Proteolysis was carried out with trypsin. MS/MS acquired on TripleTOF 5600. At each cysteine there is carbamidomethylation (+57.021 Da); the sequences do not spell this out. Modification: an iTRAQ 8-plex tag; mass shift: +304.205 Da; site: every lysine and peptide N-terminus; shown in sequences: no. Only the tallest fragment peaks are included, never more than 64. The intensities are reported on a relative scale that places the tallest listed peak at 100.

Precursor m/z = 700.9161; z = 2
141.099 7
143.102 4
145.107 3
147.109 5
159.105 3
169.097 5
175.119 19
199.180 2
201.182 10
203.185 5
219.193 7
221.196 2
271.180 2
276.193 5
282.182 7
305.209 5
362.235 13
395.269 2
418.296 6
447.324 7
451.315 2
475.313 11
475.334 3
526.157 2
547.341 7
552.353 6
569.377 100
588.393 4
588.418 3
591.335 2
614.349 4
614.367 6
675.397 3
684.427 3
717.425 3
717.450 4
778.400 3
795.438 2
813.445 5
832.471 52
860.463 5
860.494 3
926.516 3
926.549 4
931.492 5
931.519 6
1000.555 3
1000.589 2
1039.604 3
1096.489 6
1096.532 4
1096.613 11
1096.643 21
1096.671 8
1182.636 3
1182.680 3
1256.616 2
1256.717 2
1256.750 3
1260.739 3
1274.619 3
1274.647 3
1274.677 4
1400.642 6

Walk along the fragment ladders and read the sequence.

The 2+ precursor ion, m/z 700.9161, has neutral mass 1399.818 Da.

y ladder from the C-terminus, baseline water + proton = 19.018:
y1 175.119: +156.101 = R
y? 569.377: +394.258 = a gap of unknown composition
y? 813.445: +244.068 = possibly D + E (order not shown)
y? 926.516: +113.071 = L/I
y? 1039.604: +113.088 = L/I
Delta (MH+ - last y): 361.22 = G with the terminal +304.21

b ions in order from the N-terminus, measured from a proton (1.007):
b1 362.235: +361.228 = G with the terminal +304.21
b2 475.313: +113.078 = L/I
b3 588.393: +113.080 = L/I
b4 717.450: +129.057 = E
b5 832.471: +115.021 = D
b7 1000.555: +168.084 = possibly A + P (order not shown)
Gap between the last b ion and the whole peptide (MH+, less water): 382.26 = a gap of unknown composition

Between the cleavages of b 1000.555 and y 175.119, by the precursor mass: 226.16 = possibly L/I + L/I

The steps fix GLLED[168.084 Da][226.16 Da]R, where a mass stands for residues that they leave open. I and L are not distinguished.

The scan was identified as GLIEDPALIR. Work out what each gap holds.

PA weighs 168.090, for the gap of 168.084.
LI weighs 226.168, for the gap of 226.16.
Total: 1399.834 Da calculated, 1399.818 Da from the precursor.

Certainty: highly likely
Fragment annotation: [(169.097, "PA internal"), (175.119, "y1+"), (271.180, "y2-NH3+"), (282.182, "PAL internal"), (362.235, "b1+"), (447.324, "a2+"), (475.313, "b2+"), (552.353, "y5-NH3+"), (569.377, "y5+"), (588.393, "b3+"), (717.450, "b4+"), (795.438, "y7-H2O+"), (813.445, "y7+"), (832.471, "b5+"), (926.516, "y8+"), (1000.555, "b7+"), (1039.604, "y9+")]